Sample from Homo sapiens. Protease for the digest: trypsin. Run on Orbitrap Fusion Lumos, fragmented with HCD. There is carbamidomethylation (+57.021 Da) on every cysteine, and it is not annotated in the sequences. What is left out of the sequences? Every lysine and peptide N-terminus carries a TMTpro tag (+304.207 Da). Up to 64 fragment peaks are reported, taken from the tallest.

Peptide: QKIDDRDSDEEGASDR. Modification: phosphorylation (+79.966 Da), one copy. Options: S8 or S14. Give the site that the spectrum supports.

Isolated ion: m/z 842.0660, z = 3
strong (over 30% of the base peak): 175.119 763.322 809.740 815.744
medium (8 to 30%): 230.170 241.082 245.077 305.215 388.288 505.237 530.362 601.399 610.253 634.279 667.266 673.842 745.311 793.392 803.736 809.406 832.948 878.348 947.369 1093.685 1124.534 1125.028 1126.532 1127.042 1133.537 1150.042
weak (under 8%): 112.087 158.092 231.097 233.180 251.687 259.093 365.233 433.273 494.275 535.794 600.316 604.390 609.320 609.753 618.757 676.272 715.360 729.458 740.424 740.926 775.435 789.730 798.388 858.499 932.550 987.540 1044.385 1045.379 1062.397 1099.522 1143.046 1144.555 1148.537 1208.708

On the basis of y(5) at 505.237, y(6) at 634.279 and y(7) at 763.322, the site that fits is S8, not S14. S8 is the site: QKIDDRDS[Phospho]DEEGASDR.

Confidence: firm, 99%
Ion assignments:
175.119	y(1)
505.237	y(5)
634.279	y(6)
763.322	y(7)
878.348	y(8)
433.273	b(1)
1093.685	b(4)
1208.708	b(5)
740.424	b(7)++
158.092	y(1)-NH3
745.311	y(7)-H2O
947.369	y(9)-H3PO4
1062.397	y(10)-H3PO4
609.753	y(11)-H3PO4++
667.266	y(12)-H3PO4++
809.406	precursor-H3PO4+++
112.087	imm R-NH3
305.215	whole tag
740.926	b(7)++ isotope